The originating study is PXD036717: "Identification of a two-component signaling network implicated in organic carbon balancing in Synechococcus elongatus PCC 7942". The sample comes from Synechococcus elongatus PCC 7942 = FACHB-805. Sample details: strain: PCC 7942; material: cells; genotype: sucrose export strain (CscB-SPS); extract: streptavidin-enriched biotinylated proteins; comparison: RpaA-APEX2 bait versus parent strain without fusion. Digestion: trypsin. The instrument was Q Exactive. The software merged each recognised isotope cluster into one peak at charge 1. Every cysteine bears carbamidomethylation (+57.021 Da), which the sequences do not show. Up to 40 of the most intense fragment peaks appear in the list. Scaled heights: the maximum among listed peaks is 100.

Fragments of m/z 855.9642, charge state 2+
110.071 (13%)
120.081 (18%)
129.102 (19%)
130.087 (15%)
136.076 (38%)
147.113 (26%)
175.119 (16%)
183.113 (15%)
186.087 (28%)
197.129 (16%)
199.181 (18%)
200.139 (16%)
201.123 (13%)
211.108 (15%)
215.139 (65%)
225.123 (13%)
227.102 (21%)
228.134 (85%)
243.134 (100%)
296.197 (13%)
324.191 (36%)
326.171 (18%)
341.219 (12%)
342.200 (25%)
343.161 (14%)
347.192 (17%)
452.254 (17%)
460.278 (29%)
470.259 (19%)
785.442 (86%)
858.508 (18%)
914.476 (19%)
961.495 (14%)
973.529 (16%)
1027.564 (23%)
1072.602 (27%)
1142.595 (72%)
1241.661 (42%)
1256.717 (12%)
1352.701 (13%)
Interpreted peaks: y1+ +K at 147.11 | y3+ +AE at 347.19 | y4+ +L at 460.28 | y7+ +PEV at 785.44 | y8+ +E at 914.48 | y9+ +L at 1027.56 | y10+ +D at 1142.60 | y11+ +V at 1241.66 | b2+ +EL at 243.13 | b3+ +V at 342.20 | b4+ +Q at 470.26 | y1-H2O+ at 129.10 | y1-NH3+ at 130.09 | y12-NH3+ at 1352.70 | b2-H2O+ at 225.12 | b3-H2O+ at 324.19 | b4-H2O+ at 452.25 | a2+ at 215.14 | internal VQ-CO at 200.14 | internal EP at 227.10 | internal VQ at 228.13 | internal PEV at 326.17 | internal LVQ at 341.22 | internal QVD at 343.16
Putative peptide: ELVQVDLEPEVLAEK (secure)
Mass error: +3.0 ppm
Matched intensity: 73%
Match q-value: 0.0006
Neutral mass: 1709.914 Da
Order not fixed by the main ion series: E1-L2, P9-V11, A13-E14